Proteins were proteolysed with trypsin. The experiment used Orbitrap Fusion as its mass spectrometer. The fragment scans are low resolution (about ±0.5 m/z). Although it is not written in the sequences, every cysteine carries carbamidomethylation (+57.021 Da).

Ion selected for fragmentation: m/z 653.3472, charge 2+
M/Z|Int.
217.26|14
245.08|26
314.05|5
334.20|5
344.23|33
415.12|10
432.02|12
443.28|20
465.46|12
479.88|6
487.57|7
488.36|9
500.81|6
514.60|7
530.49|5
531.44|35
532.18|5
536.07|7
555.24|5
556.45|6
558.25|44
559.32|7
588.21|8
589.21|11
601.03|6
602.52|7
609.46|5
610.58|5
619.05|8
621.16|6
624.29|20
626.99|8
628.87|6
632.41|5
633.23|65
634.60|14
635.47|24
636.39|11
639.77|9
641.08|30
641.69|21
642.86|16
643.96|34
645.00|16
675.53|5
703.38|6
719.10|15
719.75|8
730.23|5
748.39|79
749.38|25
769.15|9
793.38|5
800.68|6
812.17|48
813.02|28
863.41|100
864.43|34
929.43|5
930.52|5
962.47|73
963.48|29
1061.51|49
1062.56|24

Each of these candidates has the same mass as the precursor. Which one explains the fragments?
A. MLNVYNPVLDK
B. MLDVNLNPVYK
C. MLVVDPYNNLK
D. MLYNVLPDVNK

C = MLVVDPYNNLK.

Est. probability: 0.99
Peaks accounted for: a2+ 217.26; b2+ 245.08; b3+ 344.23; b4+ 443.28; y4+ 488.36; y9++ 531.44; b5+ 558.25; b5+ 13C 559.32; p-H2O++ 643.96; y6+ 748.39; y6+ 13C 749.38; y7+ 863.41; y7+ 13C 864.43; y8+ 962.47; y8+ 13C 963.48; y9+ 1061.51; y9+ 13C 1062.56